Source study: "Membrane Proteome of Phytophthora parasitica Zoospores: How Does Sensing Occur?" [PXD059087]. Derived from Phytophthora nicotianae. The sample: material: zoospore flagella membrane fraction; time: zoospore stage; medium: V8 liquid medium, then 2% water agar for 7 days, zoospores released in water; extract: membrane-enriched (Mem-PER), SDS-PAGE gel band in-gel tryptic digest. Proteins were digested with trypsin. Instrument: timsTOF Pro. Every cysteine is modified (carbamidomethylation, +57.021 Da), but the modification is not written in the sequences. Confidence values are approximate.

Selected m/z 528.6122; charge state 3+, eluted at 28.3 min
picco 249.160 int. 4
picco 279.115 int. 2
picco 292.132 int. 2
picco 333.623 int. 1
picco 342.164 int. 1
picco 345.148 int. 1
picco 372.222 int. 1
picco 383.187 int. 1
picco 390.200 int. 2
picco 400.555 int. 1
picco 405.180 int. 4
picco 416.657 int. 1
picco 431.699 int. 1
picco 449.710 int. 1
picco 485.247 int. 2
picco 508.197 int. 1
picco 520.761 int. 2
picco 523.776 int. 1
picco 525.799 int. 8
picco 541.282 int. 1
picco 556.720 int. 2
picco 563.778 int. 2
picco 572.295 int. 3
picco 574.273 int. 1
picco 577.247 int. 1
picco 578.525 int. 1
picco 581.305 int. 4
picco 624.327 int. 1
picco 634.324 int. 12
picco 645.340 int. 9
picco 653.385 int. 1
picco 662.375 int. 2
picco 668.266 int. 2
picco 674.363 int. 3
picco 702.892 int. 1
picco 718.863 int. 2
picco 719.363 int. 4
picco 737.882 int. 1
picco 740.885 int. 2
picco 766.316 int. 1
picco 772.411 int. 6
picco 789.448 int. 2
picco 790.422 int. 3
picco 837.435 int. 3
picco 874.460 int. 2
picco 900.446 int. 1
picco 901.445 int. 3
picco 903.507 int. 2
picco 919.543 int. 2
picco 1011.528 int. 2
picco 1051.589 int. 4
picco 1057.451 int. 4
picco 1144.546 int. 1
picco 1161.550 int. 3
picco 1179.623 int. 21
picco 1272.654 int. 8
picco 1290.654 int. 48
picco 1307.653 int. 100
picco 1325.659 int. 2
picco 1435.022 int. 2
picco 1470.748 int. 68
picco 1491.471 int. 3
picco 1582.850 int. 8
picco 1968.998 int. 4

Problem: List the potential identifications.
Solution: LYQEFIRPFQDK
P(correct): 99%
Close rivals: none found

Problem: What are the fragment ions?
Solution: y(3) (390.200) | y(5) (634.324) | y(6) (790.422) | y(7) (903.507) | y(8)^2+ (525.799) | y(9) (1179.623) | y(11) (1470.748) | b(11)^2+ (719.363) | y(6)-H2O (772.411) | y(9)-H2O^2+ (581.305) | y(10)-NH3 (1290.654) | y(10)-H2O^2+ (645.340) | a(2) (249.160) | internal YQ (292.132) | internal QEF (405.180)